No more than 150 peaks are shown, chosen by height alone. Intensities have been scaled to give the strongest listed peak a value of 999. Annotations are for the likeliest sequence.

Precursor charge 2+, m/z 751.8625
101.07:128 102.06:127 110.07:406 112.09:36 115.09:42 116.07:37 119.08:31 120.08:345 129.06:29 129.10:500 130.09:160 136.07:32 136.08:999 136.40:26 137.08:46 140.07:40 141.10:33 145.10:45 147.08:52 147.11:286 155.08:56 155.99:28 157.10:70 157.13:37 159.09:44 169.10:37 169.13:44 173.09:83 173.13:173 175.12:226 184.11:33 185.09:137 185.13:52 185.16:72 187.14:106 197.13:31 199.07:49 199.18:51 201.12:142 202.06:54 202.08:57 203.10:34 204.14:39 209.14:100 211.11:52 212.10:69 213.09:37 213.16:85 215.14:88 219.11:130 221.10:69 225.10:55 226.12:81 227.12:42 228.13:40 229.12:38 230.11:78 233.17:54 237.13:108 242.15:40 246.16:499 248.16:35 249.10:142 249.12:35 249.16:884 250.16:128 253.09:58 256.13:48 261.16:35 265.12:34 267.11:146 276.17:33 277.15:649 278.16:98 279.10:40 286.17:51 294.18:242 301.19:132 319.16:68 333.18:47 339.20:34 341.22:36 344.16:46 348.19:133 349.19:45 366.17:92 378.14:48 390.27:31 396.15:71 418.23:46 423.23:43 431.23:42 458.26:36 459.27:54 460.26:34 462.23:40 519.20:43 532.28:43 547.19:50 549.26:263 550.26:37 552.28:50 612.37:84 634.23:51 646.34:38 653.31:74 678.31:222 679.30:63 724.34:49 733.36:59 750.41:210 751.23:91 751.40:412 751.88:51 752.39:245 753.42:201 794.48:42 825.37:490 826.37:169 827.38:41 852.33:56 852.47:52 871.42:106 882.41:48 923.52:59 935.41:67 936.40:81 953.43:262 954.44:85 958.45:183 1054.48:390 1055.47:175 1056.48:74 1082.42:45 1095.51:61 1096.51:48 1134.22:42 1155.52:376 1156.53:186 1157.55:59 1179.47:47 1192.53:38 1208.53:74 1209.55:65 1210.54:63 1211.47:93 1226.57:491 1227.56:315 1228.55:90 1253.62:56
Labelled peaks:
  101.07 Q immonium
  102.06 E immonium
  112.09 R-NH3 immonium
  120.08 F immonium
  136.08 Y immonium
  137.08 Y immonium 13C
  145.10 int(AT-CO)
  155.08 int(AT-H2O)
  157.13 int(LA-CO)
  173.09 int(AT)
  175.12 y1
  185.09 int(TT-H2O)
  185.13 int(LA)
  203.10 int(TT)
  212.10 int(TQ-H2O)
  230.11 int(TQ)
  246.16 y2
  249.16 a2
  250.16 a2 13C
  277.15 b2
  278.16 b2 13C
  286.17 int(LAT)
  344.16 y3-NH3
  348.19 b3
  349.19 b3 13C
  431.23 b4-H2O
  462.23 y4
  532.28 b5-H2O
  549.26 y5
  550.26 y5 13C
  678.31 y6
  679.30 y6 13C
  825.37 y7
  826.37 y7 13C
  827.38 y7 13C2
  935.41 y8-H2O
  936.40 y8-NH3
  953.43 y8
  954.44 y8 13C
  1054.48 y9
  1055.47 y9 13C
  1056.48 y9 13C2
  1155.52 y10
  1156.53 y10 13C
  1226.57 y11
  1227.56 y11 13C
  1228.55 y11 13C2
Top candidate: YLATTQFESTDAR (confidence 99%)
Modifications: none
Chemical formula: C65H99N17O24
Precursor mass error: +3.7 ppm
Explained intensity: 52%
Cleavages seen: 10 of 12
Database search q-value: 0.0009
Order taken from the database: Y1-L2, T10-D11

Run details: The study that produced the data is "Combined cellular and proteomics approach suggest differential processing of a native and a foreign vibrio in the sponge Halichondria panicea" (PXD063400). The digest was prepared with trypsin. Instrument: Q Exactive Plus, HCD.